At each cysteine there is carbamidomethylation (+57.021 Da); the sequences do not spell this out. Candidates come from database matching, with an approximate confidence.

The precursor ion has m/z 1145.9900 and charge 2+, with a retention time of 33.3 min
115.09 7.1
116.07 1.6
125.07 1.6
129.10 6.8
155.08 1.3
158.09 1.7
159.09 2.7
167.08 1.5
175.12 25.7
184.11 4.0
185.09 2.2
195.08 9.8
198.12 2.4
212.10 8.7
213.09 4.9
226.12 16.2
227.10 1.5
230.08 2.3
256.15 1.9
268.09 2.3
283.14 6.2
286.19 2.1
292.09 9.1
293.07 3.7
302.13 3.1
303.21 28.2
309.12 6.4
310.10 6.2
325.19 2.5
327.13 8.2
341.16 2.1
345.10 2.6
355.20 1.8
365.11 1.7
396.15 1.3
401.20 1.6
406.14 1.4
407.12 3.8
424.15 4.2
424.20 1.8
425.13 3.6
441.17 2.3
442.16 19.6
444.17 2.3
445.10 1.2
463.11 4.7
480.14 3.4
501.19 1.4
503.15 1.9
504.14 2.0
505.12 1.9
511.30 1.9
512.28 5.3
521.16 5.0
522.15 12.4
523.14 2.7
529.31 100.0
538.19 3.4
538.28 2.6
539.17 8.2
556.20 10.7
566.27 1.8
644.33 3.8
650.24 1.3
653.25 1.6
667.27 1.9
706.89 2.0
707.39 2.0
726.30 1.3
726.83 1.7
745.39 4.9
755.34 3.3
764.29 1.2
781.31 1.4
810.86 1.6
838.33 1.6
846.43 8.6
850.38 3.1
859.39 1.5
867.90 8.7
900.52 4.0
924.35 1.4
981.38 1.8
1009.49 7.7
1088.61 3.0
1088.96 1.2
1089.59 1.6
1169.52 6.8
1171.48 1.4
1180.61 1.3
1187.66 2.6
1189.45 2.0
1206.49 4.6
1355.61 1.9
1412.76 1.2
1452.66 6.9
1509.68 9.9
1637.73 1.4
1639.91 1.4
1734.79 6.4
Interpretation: NPDNDPQGPWCYTTDPEKR as its M+1 isotope
Confidence in the match: fairly confident, 90%
Calculated monoisotopic mass: 2288.9757 Da
Matched intensity: 75%
Measured neutral mass: 2289.965 Da (M+1 peak)
Order taken from the database: N1-P2, P16-E17
Interpreted peaks: 155.08 internal GP; 158.09 y1-NH3; 159.09 imm. W; 175.12 y1; 184.11 a2; 185.09 internal PD-CO; 195.08 b2-NH3; 198.12 internal PQ-CO; 212.10 b2; 213.09 internal PD; 226.12 internal PQ; 227.10 internal PE; 230.08 internal DN; 283.14 internal PQG; 286.19 y2-NH3; 303.21 y2; 309.12 b3-H2O; 310.10 b3-NH3; 327.13 b3; 341.16 internal GPW; 345.10 internal DND; 355.20 internal PEK; 424.15 b4-NH3; 441.17 b4; 442.16 internal PDND; 444.17 internal PWC; 501.19 internal GPWC; 511.30 y4-H2O; 512.28 y4-NH3; 529.31 y4; 538.19 b5-H2O; 539.17 b5-NH3; 556.20 b5; 566.27 internal PQGPW; 644.33 y5; 653.25 b6; 667.27 internal PDNDPQ; 726.83 y11²⁺; 745.39 y6; 755.34 y12²⁺; 781.31 b7; 810.86 y13-NH3²⁺; 838.33 b8; 846.43 y7; 859.39 y14-NH3²⁺; 867.90 y14²⁺; 1009.49 y8; 1169.52 y9; 1355.61 y10; 1452.66 y11; 1509.68 y12; 1637.73 y13; 1734.79 y14

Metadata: Source organism: Homo sapiens. Conditions of this sample: material: PBMC supernatant (secretome). The peptides come from proteins digested with trypsin. Fragmentation was carried out by HCD.